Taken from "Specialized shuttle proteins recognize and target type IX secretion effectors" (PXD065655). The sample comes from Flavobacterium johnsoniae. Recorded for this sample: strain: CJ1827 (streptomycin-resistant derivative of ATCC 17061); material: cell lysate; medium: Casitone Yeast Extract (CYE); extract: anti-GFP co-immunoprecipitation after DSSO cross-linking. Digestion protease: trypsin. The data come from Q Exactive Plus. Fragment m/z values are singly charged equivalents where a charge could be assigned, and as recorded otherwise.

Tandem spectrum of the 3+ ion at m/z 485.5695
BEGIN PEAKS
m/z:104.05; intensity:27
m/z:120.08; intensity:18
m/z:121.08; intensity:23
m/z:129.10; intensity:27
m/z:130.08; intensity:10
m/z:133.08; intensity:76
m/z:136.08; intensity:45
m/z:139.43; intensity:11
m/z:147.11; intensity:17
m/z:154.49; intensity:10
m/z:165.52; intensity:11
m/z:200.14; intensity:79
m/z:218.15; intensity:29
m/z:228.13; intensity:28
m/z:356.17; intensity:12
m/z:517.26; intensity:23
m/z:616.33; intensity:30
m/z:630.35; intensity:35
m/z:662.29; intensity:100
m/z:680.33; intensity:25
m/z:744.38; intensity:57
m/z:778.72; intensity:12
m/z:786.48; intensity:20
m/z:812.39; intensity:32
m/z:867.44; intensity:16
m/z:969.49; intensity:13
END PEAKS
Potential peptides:
#1 FRDENLSM[Oxidation]VEAK - high
Modified residues: oxidation on M8 | Molecular formula: C61H99N17O22S | Calculated mass: 1453.6871 Da | Mass error: -0.3 ppm | Share of listed intensity explained: 42% | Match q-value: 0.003 | Protein match: DUF4369 domain-containing protein (SAMN05444388_103247, A0A1M5KXE3) | Position in protein: 135-146 | Taxon: Flavobacterium johnsoniae | Neutral mass: 1453.687 Da | Order not fixed by the main ion series: F1-N5, S7-E10
Interpreted peaks: 662.29 [b5] | 200.14 [y2-H2O] | 616.33 [y6-CH4SO] | 218.15 [y2] | 129.10 [y1-H2O] | 680.33 [y6] | 120.08 [imm F] | 147.11 [y1] | 130.08 [y1-NH3]